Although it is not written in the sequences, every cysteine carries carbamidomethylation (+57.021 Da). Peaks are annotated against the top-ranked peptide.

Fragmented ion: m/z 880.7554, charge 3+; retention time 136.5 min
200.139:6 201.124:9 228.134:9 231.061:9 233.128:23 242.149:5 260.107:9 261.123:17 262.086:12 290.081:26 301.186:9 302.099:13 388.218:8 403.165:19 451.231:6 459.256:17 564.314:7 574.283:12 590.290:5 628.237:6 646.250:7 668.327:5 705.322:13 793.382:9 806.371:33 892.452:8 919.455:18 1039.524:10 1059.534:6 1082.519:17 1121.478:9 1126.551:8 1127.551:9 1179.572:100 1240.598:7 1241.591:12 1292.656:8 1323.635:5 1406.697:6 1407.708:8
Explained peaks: y3 = 301.186; y4 = 388.218; y5 = 459.256; y6 = 574.283; y7 = 705.322; y8 = 806.371; y9 = 919.455; y10 = 1082.519; y11 = 1179.572; y11^2+ = 590.290; y12 = 1292.656; y13 = 1406.697; b2 = 290.081; b3 = 403.165; b10 = 1121.478; y9-H2O^2+ = 451.231; b6-H2O = 646.250; a2 = 262.086; int. IN-CO = 200.139; int. LS = 201.124; int. IN = 228.134; int. PY-CO = 233.128; int. LQ = 242.149; int. PY = 261.123; y13 isotope = 1407.708
Proposed peptide: CELSSSLQTDINLPYLTMDASGPK (almost certain, 99%)
Modifications: only the fixed ones | Chemical formula: C112H182N28O41S2 | Intensity explained: 76% | Bonds covered: 14 of 23 | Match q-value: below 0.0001 | Observed mass: 2639.244 Da

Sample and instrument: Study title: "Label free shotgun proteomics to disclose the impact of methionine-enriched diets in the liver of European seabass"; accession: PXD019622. The sample was prepared from Dicentrarchus labrax. Sample conditions: material: liver; time: 85 days of feeding. For digestion, trypsin was used. Instrument: Q Exactive.